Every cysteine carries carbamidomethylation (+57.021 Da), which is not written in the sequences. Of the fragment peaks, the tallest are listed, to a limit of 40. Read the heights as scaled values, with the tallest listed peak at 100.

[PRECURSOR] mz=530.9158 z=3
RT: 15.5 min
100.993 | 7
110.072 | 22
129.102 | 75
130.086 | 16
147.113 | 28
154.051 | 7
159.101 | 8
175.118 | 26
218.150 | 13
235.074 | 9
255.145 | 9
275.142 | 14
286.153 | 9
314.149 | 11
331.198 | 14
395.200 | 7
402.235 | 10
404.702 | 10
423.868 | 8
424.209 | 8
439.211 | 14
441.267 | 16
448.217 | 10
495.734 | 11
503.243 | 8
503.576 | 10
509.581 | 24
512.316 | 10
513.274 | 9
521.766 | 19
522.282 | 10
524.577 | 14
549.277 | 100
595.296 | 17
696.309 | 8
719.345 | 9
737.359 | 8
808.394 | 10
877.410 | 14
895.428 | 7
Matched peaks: 175.118 [y1]; 549.277 [y4]; 275.142 [y4²⁺]; 696.309 [y5]; 395.200 [b3]; 737.359 [b7]; 808.394 [b8]; 404.702 [b8²⁺]; 895.428 [b9]; 448.217 [b9²⁺]; 719.345 [b7-H2O]; 877.410 [b9-H2O]; 439.211 [b9-H2O²⁺]; 509.581 [precursor-CH4SO³⁺]; 235.074 [internal SM[Oxidation]]; 110.072 [H immonium]
Candidates, best first: {"KEHGEVGASM[Oxidation]PYNR": 0.90}
Modified residues: oxidation on M10; Backbone bonds with an ion: 6 of 13; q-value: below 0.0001; Residues whose order the peaks leave open: K1-H3, G4-G7, P11-N13

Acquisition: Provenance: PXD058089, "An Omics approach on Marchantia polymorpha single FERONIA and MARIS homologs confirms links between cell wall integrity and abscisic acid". Sampled organism(s): Marchantia polymorpha. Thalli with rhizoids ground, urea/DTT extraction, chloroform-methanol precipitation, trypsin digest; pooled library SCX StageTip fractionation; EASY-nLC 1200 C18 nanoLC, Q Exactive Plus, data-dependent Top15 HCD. Experimental condition: run type: fraction series; material: thallus with rhizoids; pooled conditions: Tak-1, Tak-2, Mpfer-1, Mpmri-1; extract: strong cation exchange fractionation; fraction: SCX fraction 8. Digestion protease: trypsin. Data were collected with HCD fragmentation on Q Exactive Plus.